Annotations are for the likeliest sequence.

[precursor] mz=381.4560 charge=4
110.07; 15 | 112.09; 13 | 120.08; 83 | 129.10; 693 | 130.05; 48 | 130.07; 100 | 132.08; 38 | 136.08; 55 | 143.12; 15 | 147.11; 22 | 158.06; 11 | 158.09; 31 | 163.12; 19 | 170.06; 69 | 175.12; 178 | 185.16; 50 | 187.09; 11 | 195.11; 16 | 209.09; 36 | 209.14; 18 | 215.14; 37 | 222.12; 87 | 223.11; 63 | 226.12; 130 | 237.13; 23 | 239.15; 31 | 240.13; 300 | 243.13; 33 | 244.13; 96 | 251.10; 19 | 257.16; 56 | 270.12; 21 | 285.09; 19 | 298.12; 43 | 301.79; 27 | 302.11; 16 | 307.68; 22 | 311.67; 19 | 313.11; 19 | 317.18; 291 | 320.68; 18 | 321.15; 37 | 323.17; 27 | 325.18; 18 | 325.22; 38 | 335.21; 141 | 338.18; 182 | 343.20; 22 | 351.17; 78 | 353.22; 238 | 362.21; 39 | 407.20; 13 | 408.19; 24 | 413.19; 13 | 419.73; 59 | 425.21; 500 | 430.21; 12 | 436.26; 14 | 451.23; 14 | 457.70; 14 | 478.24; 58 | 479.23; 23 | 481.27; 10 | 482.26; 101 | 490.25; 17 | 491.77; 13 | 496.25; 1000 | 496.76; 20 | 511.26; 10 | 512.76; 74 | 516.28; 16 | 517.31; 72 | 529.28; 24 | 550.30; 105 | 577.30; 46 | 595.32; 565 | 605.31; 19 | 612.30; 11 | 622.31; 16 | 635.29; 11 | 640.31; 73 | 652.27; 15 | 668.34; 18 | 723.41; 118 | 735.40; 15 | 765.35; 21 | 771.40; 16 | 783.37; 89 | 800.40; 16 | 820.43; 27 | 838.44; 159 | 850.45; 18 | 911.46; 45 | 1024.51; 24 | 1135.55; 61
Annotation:
mz,ion
175.12,y1
338.18,y2
425.21,y3
496.25,y4
595.32,y5
723.41,y6
362.21,y6^2+
838.44,y7
419.73,y7^2+
1024.51,y8
512.76,y8^2+
257.16,b2
800.40,b6
343.20,b8^3+
158.09,y1-17
321.15,y2-17
407.20,y3-18
408.19,y3-17
478.24,y4-18
479.23,y4-17
577.30,y5-18
820.43,y7-18
1135.55,y9-18
239.15,b2-18
240.13,b2-17
120.08,b2-18^2+
353.22,b3-17
481.27,b4-18
482.26,b4-17
668.34,b5-17
783.37,b6-17
911.46,b7-17
215.14,internal-IE-28
223.11,internal-SY-28
243.13,internal-IE
244.13,internal-DK
251.10,internal-SY
302.11,internal-WD
430.21,internal-WDK
529.28,internal-WDKV
112.09,Imm-R-17
136.08,Imm-Y
Proposed peptides: {"QKIEWDKVASYR": "99%"}
Molecular formula: C69H107N19O20; Calculated mass: 1521.7940 Da; Mass error: +0.6 ppm; Bond coverage: 9 of 11; Source protein: F-actin-capping protein subunit alpha (SMACR_06334, A0A8S8ZZZ7); Residues: 250-261; Taxon: Sordaria macrospora; Precursor neutral mass: 1521.795 Da

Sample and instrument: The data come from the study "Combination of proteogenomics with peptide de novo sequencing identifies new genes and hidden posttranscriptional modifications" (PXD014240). The sample was taken from Sordaria macrospora. The sample: strain: R19027 (wild type); genotype: wild type; genome: PRJNA391581; material: mycelium; time: 7 days; medium: BMM liquid medium; method: trypsin digestion, pH 8. Proteolysis was carried out with trypsin.